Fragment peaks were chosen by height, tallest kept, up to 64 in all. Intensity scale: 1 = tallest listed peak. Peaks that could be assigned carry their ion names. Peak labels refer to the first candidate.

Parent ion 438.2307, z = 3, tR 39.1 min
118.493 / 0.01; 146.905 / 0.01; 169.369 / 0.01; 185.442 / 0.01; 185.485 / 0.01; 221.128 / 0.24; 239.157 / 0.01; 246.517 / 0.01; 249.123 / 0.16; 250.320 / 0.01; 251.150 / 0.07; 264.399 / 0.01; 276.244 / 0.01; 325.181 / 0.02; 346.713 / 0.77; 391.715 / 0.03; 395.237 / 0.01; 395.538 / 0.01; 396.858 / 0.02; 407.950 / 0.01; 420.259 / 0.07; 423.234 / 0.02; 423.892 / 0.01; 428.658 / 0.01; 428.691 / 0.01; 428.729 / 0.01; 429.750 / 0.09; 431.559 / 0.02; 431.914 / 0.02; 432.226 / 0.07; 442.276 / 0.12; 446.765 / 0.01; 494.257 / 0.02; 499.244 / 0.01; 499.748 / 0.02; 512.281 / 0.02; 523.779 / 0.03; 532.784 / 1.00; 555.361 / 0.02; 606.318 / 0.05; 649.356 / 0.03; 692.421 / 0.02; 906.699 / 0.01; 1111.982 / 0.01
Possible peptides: unassigned

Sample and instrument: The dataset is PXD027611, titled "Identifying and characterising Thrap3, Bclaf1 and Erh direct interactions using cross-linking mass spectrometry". Sample origin: Mus musculus. Sample conditions: strain: mouse embryonic stem cells; material: nuclear extract; treatment: DSSO cross-linking; extract: anti-ARID1A immunoprecipitation, high-pH reversed-phase fractionated. Proteins were cut into peptides with trypsin. Acquisition details: instrument Orbitrap Fusion Lumos, fragmentation CID.